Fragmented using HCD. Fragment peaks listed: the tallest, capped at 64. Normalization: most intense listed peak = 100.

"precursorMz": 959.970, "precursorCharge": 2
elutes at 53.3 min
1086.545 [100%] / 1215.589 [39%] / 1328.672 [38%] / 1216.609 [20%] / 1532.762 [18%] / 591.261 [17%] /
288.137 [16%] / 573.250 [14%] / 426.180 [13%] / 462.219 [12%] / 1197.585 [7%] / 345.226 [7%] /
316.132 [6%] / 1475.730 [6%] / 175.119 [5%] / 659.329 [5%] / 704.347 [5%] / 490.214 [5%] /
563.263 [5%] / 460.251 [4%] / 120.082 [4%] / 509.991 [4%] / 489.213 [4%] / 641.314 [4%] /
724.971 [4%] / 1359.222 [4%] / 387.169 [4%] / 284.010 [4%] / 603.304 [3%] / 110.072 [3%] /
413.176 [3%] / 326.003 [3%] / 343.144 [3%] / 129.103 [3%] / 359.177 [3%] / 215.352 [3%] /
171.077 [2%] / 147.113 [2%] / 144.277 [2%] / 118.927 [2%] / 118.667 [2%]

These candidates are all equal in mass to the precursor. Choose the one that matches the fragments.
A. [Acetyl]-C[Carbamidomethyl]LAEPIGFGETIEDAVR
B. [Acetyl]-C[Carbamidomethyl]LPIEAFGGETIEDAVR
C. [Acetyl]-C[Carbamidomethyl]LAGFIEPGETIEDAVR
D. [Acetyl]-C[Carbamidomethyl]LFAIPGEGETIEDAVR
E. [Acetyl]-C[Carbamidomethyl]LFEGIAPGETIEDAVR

Option C: [Acetyl]-C[Carbamidomethyl]LAGFIEPGETIEDAVR.

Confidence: high
Peak identities: 1086.545 = y10 | 1215.589 = y11 | 1328.672 = y12 | 1532.762 = y14 | 591.261 = b5 | 288.137 = a2 | 573.250 = b5-18 | 426.180 = b4-18 | 1197.585 = y11-18 | 345.226 = y3 | 316.132 = b2 | 1475.730 = y13 | 175.119 = y1 | 704.347 = b6 | 563.263 = a5 | 460.251 = y4 | 120.082 = F immonium | 387.169 = b3 | 359.177 = a3